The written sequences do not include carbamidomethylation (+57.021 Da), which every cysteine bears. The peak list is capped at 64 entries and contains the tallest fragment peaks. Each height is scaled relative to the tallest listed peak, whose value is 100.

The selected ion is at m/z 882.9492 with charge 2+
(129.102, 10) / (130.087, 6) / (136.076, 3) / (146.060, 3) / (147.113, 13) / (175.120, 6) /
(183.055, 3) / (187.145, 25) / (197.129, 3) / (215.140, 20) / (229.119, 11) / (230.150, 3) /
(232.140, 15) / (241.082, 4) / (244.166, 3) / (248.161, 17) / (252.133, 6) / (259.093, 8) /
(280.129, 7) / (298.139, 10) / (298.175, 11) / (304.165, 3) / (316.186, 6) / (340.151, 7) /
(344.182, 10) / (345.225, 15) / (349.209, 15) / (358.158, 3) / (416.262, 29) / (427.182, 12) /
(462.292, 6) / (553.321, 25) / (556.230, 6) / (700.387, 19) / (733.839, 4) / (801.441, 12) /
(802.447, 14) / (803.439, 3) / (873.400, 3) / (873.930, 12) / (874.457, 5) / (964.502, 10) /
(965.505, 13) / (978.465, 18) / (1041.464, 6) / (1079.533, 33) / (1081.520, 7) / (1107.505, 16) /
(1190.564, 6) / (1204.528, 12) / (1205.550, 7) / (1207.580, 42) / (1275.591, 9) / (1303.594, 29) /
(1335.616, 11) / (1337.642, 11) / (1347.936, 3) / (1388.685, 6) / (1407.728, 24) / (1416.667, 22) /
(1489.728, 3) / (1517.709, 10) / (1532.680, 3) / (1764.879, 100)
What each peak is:
y1-H2O: 129.10
y1-NH3: 130.09
Imm-Y: 136.08
y1: 147.11
a2: 215.14
y2-H2O: 230.15
y2: 248.16
int. LTT-H2O: 298.18
int. LTT: 316.19
b3-H2O: 340.15
y3: 349.21
b3: 358.16
y4: 462.29
b8: 1041.46
b9: 1204.53
b10: 1303.59
y11: 1407.73
precursor: 1764.88
Sequence: ELDWPRDEYVLTTK [90%]
Modified residues: none
Calculated monoisotopic mass: 1763.8730 Da
Intensity explained: 37%
Bonds covered: 7 of 13
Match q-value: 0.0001
Neutral mass: 1763.884 Da

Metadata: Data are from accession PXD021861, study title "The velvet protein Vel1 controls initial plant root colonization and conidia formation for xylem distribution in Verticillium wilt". Organism(s): Verticillium dahliae JR2. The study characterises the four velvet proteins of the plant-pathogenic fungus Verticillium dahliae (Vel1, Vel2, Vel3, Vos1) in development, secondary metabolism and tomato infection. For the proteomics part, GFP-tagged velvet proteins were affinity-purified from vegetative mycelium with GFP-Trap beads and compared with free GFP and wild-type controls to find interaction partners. Sample conditions: strain: JR2; material: mycelium; medium: potato dextrose medium; time: 72 h growth; extract: GFP-Trap affinity pull-down. Digest: trypsin. Mass spectrometer: Q Exactive HF. Multiply charged fragments may be listed at their singly charged m/z, since the data were charge-deconvoluted.